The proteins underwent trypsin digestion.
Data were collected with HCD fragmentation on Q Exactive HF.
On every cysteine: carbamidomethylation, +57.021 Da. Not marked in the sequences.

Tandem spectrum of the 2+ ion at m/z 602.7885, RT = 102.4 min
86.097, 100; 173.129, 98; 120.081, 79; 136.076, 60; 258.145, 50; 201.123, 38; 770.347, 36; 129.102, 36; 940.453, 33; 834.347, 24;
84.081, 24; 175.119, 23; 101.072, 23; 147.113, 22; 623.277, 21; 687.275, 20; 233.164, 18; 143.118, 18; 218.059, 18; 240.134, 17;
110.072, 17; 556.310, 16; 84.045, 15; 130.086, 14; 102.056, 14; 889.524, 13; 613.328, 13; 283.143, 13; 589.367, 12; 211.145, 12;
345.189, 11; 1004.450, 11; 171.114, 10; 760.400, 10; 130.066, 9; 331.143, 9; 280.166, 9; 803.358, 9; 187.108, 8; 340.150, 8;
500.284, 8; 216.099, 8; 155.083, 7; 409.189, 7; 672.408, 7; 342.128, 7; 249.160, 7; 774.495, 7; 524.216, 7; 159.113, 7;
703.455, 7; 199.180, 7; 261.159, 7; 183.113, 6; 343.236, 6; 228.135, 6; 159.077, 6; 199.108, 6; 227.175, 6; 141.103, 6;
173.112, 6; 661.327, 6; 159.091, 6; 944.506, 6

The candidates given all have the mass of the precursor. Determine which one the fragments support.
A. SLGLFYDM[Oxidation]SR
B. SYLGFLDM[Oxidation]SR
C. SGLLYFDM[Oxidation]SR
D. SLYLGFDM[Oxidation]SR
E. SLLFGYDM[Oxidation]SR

Final answer: A, SLGLFYDM[Oxidation]SR. Matched b and y ions stand at 8 for A, 3 for B, 5 for C, 5 for D and 6 for E.

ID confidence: 0.99
Fragment assignments: 86.10 (imm(L/I)); 173.13 (a2); 120.08 (imm(F)); 136.08 (imm(Y)); 258.15 (b3); 201.12 (b2); 770.35 (y6-CH4SO); 940.45 (y8-CH4SO); 834.35 (y6); 175.12 (y1); 623.28 (y5-CH4SO); 687.28 (y5); 233.16 (LF-CO internal); 143.12 (LG-CO internal); 240.13 (b3-H2O); 345.19 (y3-CH4SO); 1004.45 (y8); 171.11 (LG internal); 500.28 (b5-H2O); 409.19 (y3); 524.22 (y4); 261.16 (LF internal); 183.11 (b2-H2O)